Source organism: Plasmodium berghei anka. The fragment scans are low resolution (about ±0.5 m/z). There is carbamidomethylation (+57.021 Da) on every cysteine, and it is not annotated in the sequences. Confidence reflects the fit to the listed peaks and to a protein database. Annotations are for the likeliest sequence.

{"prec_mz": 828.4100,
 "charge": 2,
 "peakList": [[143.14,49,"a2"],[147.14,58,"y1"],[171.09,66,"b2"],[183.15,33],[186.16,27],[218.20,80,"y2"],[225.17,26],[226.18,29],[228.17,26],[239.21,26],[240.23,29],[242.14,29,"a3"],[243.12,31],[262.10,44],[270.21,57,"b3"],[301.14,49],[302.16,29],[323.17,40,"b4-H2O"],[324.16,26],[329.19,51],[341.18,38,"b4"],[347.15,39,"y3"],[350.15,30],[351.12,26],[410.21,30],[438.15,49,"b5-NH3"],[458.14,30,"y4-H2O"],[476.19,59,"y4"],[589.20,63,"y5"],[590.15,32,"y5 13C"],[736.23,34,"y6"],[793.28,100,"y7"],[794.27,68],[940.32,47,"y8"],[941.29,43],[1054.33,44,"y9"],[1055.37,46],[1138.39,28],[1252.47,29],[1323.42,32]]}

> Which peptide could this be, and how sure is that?
1. LGVANM(+15.99)NFGFLEEAK | high, 99%